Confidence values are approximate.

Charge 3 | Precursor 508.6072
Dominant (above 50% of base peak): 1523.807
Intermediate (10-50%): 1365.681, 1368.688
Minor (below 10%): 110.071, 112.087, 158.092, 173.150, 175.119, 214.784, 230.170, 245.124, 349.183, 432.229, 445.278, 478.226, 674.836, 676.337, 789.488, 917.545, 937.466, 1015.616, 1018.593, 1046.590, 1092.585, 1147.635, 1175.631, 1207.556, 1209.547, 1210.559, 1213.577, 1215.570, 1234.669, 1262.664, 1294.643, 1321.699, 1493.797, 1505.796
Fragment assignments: 175.119 = y1 | 349.183 = y3 | 478.226 = y4 | 1092.585 = y7 | 432.229 = b2 | 789.488 = b3 | 917.545 = b4 | 1046.590 = b5 | 1175.631 = b6 | 1262.664 = b7 | 158.092 = y1-NH3 | 245.124 = y2-NH3 | 1018.593 = a5 | 1147.635 = a6 | 1234.669 = a7 | 1523.807 = precursor | 112.087 = R-NH3 immonium | 230.170 = intact tag
Possible identities:
1) (tmt)-SDK(tmt)QEESSR	0.99
Error: +0.3 ppm
Explained intensity: 62%
Species: Homo sapiens
Neutral mass: 1522.800 Da
Order taken from the database: S1-D2

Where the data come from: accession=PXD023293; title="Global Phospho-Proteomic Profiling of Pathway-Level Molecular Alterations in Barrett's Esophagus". Source organism: Homo sapiens. Conditions of this sample: material: esophageal biopsy; multiplexed: Barrett's esophagus, paired adjacent normal and non-Barrett's control biopsies. The protease used was trypsin. Measurements were performed with Q Exactive HF-X as the instrument. Fragment m/z values are singly charged equivalents where a charge could be assigned, and as recorded otherwise.